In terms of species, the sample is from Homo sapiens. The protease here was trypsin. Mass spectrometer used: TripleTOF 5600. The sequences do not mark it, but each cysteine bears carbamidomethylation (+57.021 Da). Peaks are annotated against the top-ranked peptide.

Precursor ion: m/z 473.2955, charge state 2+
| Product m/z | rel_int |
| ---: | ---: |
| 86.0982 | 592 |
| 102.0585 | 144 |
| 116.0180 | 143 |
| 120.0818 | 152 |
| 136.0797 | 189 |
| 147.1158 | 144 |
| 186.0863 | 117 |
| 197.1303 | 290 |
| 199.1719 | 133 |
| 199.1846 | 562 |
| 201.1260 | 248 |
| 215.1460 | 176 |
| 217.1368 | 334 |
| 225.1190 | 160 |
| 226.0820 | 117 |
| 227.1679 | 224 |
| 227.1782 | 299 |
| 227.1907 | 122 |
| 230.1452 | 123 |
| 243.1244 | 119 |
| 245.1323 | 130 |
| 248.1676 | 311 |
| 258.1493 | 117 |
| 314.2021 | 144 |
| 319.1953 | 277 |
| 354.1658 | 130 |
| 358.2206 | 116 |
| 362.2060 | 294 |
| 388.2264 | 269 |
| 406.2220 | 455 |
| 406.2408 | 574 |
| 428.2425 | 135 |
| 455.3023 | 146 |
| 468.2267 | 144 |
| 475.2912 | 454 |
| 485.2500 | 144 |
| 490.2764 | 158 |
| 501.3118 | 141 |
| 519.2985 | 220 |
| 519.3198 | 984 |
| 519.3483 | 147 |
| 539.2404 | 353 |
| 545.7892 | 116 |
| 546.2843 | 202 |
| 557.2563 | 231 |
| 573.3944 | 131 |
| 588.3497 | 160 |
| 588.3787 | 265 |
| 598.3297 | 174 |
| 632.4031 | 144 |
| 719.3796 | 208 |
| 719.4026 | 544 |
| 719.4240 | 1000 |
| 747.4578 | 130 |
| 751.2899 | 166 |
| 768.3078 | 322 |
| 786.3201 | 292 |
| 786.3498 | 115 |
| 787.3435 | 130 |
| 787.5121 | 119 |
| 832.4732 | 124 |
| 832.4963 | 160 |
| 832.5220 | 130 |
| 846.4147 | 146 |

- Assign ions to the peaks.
  y1 147.1158 | y3 362.2060 | y4 475.2912 | y5 588.3787 | y6 719.4026 | y7 832.4963 | b2 227.1782 | b3 358.2206 | y2-NH3 258.1493 | a2 199.1846 | imm L/I 86.0982

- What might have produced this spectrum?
  * LLMIISQK (99%)

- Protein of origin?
  Telomeric repeat-binding factor 1 (TERF1, P54274), residues 214 to 221.

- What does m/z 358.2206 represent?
  The ion at m/z 358.2206 is b3, corresponding to the first 3 residues (LLM), charge 1+.